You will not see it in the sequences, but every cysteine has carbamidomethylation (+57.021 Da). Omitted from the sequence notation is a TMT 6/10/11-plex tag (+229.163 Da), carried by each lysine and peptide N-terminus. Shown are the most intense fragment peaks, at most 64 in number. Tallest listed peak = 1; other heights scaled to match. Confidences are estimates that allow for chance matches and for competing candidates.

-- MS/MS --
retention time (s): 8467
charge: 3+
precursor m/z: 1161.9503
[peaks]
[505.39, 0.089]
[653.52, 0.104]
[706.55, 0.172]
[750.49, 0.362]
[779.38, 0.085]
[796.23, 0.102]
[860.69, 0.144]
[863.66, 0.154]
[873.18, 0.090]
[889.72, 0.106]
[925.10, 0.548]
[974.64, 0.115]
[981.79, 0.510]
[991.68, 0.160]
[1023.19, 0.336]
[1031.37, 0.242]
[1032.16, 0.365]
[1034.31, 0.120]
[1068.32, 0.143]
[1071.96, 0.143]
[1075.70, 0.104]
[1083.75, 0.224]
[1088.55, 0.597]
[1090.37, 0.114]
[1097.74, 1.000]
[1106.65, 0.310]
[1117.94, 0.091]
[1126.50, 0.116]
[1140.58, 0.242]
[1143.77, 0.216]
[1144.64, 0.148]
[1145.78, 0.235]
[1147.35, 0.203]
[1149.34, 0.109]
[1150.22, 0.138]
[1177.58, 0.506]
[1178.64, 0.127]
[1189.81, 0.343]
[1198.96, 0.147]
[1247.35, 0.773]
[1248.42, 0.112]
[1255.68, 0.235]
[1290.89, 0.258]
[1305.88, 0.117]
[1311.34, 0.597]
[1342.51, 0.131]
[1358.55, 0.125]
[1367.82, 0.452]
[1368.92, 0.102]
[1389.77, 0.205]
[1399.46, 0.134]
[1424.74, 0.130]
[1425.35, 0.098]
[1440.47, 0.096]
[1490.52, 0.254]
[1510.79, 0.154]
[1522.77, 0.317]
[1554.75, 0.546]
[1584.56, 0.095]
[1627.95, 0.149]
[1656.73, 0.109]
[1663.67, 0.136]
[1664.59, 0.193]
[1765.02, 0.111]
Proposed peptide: SFLENQKPTSEEITMIADQLNMEK (prob. 99%)
Modified residues: only the fixed ones
Formula: C143[13C]12H254N33[15N]3O49S2
Calculated mass: 3482.8245 Da
Precursor error: +1.3 ppm
Matched intensity: 69%
Bonds covered: 18 of 23
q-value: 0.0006
From protein: POU domain, class 2, transcription factor 1 (POU2F1, P14859)
Position in protein: 397-420
Protein's organism: Homo sapiens
Measured neutral mass: 3482.829 Da
Marked peaks:
- 1097.74: b15^2+
- 1247.35: b18^2+
- 1088.55: b15-18^2+ or y7-18
- 1311.34: b19^2+
- 925.10: b12^2+
- 1554.75: b23^2+
- 981.79: b13^2+
- 1177.58: y8
- 1367.82: b20^2+
- 1032.16: b14^2+
- 750.49: y4
- 1189.81: b17^2+
- 1023.19: b14-18^2+
- 1522.77: y11
- 1106.65: y7
- 1290.89: y9
- 1490.52: b22^2+
- 1389.77: y20^2+
- 706.55: b4
- 991.68: y6
- 863.66: y5
- 1510.79: y22^2+
- 860.69: b11^2+
- 1424.74: b21^2+
- 1178.64: y8 M+1
- 1305.88: b7
- 974.64: y6-17
- 1090.37: y17^2+
- 1765.02: y13
- 653.52: b7^2+
- 796.23: b10^2+
- 1584.56: y23^2+
- 505.39: y2

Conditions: The sample is from Homo sapiens. Proteolysis was carried out with trypsin. Acquired on Orbitrap Fusion Lumos with CID. Low-resolution MS/MS; allow 0.5 m/z on fragment masses.